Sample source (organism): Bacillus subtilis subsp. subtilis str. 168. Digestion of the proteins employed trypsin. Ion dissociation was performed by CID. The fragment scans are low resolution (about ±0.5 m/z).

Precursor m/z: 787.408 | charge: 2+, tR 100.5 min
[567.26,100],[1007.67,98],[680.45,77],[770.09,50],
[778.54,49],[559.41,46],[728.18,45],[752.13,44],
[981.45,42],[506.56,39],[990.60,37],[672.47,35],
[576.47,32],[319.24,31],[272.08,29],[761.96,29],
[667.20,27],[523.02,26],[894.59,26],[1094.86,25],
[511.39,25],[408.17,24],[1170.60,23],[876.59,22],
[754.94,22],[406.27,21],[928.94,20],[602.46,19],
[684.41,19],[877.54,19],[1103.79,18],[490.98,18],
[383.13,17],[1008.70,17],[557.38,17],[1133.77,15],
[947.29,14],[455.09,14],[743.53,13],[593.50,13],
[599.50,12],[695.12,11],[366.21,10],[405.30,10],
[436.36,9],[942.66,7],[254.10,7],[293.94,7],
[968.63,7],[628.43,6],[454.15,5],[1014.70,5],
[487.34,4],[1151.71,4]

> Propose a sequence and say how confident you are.
[Gln->pyro-Glu]-QAAEAILTLSSTSNGK [firm]

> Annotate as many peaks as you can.
254.10 (b3); 366.21 (b4-NH3); 383.13 (b4); 405.30 (y4); 436.36 (b5-H2O); 454.15 (b5); 506.56 (y5); 567.26 (b6); 593.50 (y6); 680.45 (y7 or b7); 778.54 (precursor-H2O++); 876.59 (b9-H2O or y9-H2O); 894.59 (y9 or b9); 990.60 (y10-NH3); 1007.67 (y10); 1008.70 (y10 isotope); 1103.79 (y11-NH3); 1151.71 (b12-H2O)

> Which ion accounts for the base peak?
The ion b6 gives the peak at m/z 567.26; it corresponds to the first 6 residues (QAAEAI), charge 1+.

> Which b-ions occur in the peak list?
b3, b4, b5 and b6.

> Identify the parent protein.
Nitrate reductase alpha chain (narG, P42175), residues 945 to 960.

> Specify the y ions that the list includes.
y4, y5, y6 and y10.